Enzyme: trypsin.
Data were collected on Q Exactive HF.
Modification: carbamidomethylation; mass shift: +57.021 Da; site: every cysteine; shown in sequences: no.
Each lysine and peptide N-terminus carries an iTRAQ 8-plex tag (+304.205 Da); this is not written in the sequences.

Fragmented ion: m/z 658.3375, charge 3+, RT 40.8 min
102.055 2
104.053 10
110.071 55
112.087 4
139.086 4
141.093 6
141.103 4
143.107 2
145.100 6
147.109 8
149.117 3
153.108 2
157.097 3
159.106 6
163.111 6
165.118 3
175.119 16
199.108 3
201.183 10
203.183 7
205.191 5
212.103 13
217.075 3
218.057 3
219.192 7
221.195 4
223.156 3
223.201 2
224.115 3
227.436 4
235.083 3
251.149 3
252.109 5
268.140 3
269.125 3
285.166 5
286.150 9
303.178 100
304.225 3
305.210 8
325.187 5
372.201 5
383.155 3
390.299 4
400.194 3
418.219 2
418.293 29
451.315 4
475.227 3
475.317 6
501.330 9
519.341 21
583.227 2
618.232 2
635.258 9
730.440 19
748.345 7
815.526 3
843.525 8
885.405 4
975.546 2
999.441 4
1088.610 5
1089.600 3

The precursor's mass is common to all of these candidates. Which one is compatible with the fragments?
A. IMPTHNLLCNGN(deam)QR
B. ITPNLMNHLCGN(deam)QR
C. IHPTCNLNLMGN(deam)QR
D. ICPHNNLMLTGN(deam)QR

Choice B (ITPNLMNHLCGN(deam)QR). Matched b and y ions stand at 4 for A, 12 for B, 4 for C and 4 for D.

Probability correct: 99%
Peaks accounted for: M immonium (104.053), H immonium (110.071), R-NH3 immonium (112.087), y1 (175.119), int. TP (199.108), int. PN (212.103), int. HL-CO (223.156), int. NH-CO (224.115), int. HL (251.149), int. NH (252.109), y2-H2O (285.166), y2-NH3 (286.150), y2 (303.178), whole tag (305.210), int. PNL (325.187), a1 (390.299), y3-H2O (400.194), b1 (418.293), y4 (475.227), b2-H2O (501.330), b2 (519.341), y5-NH3 (618.232), y5 (635.258), b4 (730.440), y6 (748.345), a5 (815.526), b5 (843.525), y7 (885.405), y8 (999.441), b7 (1088.610)